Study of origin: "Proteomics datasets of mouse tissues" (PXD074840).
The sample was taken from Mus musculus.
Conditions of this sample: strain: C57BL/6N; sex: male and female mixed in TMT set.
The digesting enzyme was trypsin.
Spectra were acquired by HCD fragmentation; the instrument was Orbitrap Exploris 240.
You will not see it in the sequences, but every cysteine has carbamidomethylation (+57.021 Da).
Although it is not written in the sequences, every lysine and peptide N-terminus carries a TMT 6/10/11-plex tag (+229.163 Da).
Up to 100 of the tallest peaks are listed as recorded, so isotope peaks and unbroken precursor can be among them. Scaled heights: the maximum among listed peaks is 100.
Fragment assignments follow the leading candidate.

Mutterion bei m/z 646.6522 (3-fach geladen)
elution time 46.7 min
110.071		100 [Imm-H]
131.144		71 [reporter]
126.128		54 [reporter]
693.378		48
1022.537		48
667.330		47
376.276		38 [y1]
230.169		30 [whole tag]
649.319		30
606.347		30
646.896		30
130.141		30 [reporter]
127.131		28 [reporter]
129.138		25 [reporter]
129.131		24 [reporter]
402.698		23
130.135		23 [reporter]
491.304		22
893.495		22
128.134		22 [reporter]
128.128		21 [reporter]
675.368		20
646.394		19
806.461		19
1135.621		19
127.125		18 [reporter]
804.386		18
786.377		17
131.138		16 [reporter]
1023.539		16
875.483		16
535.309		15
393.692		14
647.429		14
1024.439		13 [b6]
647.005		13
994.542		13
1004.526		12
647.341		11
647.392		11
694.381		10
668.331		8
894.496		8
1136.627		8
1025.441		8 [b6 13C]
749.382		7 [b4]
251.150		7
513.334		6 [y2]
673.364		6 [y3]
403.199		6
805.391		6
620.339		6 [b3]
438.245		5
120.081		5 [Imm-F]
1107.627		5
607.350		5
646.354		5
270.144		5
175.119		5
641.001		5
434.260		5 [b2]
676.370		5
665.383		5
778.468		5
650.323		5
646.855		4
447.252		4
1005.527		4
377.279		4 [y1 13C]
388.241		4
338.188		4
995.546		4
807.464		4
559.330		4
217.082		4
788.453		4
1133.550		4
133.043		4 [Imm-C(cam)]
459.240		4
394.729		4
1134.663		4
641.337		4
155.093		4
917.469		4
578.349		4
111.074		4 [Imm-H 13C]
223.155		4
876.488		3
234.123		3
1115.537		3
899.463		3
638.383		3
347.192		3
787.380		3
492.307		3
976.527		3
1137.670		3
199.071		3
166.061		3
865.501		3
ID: GFWECDIQCHK (prob. 99%)
Modified residues: only the fixed ones
Monoisotopic mass: 1936.9330 Da
Protein match: Cytochrome P450 3A13 (Cyp3a13, Q64464)
Protein's organism: Mus musculus